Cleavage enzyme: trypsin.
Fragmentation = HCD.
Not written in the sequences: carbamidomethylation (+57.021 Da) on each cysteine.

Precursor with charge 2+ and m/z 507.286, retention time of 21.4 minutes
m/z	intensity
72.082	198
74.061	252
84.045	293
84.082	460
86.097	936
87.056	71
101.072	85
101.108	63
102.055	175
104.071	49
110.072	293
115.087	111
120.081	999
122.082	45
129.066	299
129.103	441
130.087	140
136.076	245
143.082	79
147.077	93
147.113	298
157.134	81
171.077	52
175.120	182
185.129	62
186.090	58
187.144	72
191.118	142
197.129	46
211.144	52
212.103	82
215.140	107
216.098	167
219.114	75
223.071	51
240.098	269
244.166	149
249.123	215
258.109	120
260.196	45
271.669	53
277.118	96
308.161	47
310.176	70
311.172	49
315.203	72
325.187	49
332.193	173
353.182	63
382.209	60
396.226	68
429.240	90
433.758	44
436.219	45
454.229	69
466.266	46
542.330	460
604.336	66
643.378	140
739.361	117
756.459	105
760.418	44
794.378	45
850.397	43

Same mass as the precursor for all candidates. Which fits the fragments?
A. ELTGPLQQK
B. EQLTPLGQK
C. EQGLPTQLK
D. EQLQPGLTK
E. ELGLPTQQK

EQLTPLGQK (B). b and y ion matches: 1 for A, 7 for B, 4 for C, 4 for D and 1 for E.

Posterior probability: 99%
Annotation:
| m/z | ion |
|---|---|
| 147.113 | y1 |
| 332.193 | y3 |
| 542.330 | y5 |
| 271.669 | y5++ |
| 643.378 | y6 |
| 756.459 | y7 |
| 258.109 | b2 |
| 129.103 | y1-H2O |
| 130.087 | y1-NH3 |
| 433.758 | y8-H2O++ |
| 240.098 | b2-H2O |
| 353.182 | b3-H2O |
| 454.229 | b4-H2O |
| 102.055 | a1 |
| 396.226 | internal-PLGQ |
| 74.061 | immonium T |
| 84.045 | immonium E-H2O |
| 84.082 | immonium K-NH3 |
| 86.097 | immonium L/I |
| 101.072 | immonium Q |
| 101.108 | immonium K |